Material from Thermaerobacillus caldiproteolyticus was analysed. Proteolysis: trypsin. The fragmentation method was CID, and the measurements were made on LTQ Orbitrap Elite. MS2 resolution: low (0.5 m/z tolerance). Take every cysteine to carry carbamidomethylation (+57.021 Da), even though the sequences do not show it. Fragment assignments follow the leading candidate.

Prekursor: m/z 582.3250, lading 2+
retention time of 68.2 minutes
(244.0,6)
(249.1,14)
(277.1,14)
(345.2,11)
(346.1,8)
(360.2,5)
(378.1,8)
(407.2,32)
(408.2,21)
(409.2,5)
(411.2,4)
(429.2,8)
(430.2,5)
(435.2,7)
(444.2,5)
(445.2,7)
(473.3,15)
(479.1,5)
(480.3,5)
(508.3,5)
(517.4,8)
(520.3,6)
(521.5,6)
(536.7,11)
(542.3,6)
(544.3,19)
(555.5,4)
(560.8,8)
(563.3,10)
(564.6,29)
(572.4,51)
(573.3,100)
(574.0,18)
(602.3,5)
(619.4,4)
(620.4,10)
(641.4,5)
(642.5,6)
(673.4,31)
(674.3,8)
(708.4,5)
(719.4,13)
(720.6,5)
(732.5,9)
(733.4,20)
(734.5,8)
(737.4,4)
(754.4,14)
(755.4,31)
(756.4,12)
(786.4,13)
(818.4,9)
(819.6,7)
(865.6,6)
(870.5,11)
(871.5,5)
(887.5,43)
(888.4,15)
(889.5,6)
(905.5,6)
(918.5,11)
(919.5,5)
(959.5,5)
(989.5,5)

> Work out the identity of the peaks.
y3 345.2, y5 544.3, y6 673.4, y7 786.4, y8 887.5, y8 2+ 444.2, b2 277.1, b3 378.1, b5 620.4, b9 989.5, y8-NH3 870.5, b3-H2O 360.2, b5-H2O 602.3, a2 249.1, y4 or b4-H2O 473.3, prec-H2O 2+ 573.3, y6 iso1 674.3, y8-NH3 iso1 871.5, y8 iso1 888.4

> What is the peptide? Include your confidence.
YLTIEAQGIR
ID confidence: 0.99